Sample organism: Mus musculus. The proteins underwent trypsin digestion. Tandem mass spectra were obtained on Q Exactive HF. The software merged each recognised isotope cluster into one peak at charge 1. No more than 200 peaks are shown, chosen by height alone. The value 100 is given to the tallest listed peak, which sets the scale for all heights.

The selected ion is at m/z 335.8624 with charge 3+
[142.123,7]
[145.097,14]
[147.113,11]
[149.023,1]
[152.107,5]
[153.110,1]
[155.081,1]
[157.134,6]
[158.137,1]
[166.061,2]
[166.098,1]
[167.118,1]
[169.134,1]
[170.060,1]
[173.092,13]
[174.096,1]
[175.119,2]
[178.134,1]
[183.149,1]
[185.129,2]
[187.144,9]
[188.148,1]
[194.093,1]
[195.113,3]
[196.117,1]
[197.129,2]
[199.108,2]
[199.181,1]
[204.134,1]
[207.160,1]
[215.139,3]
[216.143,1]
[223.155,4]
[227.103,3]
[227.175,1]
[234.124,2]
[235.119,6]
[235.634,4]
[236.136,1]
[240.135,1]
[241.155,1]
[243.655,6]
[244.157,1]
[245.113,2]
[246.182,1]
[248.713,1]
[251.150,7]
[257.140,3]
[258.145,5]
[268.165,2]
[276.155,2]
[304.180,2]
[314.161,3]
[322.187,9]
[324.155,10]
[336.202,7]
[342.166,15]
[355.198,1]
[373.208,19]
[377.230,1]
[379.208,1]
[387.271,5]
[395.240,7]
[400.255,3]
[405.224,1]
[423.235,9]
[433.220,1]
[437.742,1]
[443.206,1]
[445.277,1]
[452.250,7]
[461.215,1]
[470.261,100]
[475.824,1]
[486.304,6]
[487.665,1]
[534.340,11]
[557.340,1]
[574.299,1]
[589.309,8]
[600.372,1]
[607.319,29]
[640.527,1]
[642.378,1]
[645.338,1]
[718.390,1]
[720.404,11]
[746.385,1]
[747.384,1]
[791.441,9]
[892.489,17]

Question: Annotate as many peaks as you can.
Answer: 145.097 is int. TA-CO, 147.113 is y1, 155.081 is int. TA-H2O, 157.134 is int. AL-CO, 158.137 is int. AL-CO isotope, 167.118 is int. PP-CO, 173.092 is int. TA, 174.096 is int. TA isotope, 185.129 is int. AL, 187.144 is a2, 188.148 is a2 isotope, 195.113 is int. PP, 196.117 is int. PP isotope, 197.129 is b2-H2O, 199.108 is int. PE-CO, 215.139 is b2, 216.143 is b2 isotope, 223.155 is int. LH-CO, 227.103 is int. PE, 235.119 is int. HP, 235.634 is y4++, 236.136 is y4++ isotope, 251.150 is int. LH, 258.145 is y2-H2O, 268.165 is b3-H2O, 276.155 is y2, 322.187 is int. ALH, 324.155 is int. PPE, 355.198 is y3-H2O, 373.208 is y3, 423.235 is int. TALH, 437.742 is y8-H2O++, 452.250 is y4-H2O, 461.215 is int. HPPE, 470.261 is y4, 589.309 is y5-H2O, 607.319 is y5, 720.404 is y6, 791.441 is y7, 892.489 is y8

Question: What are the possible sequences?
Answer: {"LTALHPPEK": "99%"}

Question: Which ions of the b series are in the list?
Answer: b2.